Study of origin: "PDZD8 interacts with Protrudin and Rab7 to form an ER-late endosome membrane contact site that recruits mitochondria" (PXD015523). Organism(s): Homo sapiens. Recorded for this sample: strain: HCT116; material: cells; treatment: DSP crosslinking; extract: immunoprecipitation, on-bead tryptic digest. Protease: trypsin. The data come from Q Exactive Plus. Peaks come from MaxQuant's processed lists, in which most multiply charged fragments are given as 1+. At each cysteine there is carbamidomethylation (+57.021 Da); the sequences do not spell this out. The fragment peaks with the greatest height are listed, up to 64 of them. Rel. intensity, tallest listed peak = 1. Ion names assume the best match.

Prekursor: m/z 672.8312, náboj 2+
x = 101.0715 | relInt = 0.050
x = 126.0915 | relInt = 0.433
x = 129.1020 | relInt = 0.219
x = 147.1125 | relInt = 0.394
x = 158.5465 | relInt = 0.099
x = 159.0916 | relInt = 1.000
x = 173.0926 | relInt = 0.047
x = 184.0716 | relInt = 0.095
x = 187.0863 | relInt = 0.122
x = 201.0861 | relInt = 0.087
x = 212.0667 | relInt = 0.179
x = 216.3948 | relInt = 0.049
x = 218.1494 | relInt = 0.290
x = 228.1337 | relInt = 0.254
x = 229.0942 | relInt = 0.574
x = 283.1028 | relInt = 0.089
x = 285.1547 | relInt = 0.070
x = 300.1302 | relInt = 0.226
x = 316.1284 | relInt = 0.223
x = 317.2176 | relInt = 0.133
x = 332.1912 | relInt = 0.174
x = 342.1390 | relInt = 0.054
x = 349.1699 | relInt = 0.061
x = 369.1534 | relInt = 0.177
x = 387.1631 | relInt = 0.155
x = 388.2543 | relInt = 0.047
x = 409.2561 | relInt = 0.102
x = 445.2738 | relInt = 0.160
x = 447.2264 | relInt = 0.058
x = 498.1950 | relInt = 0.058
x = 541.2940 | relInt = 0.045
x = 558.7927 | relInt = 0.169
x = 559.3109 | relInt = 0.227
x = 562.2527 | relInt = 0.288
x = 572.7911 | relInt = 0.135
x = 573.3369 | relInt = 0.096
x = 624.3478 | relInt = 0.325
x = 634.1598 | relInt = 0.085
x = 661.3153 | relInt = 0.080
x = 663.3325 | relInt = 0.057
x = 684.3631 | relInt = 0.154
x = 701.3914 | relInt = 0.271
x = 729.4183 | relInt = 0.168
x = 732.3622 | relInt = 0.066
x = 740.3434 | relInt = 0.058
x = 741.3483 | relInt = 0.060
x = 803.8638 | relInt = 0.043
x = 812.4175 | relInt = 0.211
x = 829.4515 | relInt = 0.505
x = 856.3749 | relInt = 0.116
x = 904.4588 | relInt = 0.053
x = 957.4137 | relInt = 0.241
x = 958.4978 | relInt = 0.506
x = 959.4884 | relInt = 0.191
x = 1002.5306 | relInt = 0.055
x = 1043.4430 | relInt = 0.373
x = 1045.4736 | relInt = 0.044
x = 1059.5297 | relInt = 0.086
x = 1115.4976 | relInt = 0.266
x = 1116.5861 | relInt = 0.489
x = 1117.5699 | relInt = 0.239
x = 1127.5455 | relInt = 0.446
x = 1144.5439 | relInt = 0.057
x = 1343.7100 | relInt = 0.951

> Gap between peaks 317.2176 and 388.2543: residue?
Taking the difference yields 71.0367, in agreement with alanine (A), residue mass 71.0371.

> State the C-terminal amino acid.
It is lysine (K).

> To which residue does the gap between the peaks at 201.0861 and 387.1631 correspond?
Difference 186.0770, in line with tryptophan (W) (residue mass 186.0793).

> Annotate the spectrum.
y1	147.1125
y2	218.1494
y3	317.2176
y4	388.2543
y5	445.2738
y6	573.3369
y7	701.3914
y8	829.4515
y9	958.4978
y10++	572.7911
b2	201.0861
b3	387.1631
b8	957.4137
y1-H2O	129.1020
y7-NH3	684.3631
y8-NH3	812.4175
y10-NH3	1127.5455
b3-H2O	369.1534
b4-H2O	498.1950
a2	173.0926
int(GAV)	228.1337
immonium Q	101.0715
immonium W	159.0916

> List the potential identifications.
1) EAWEQQQGAVAK, probability 99%

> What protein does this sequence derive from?
Nucleolar protein 9 (NOP9, Q86U38), residues 614 to 625.

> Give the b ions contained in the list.
b2, b3 and b8.

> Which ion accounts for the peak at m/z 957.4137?
The signal at m/z 957.4137 is annotated b8: the first 8 residues (EAWEQQQG), charge 1+.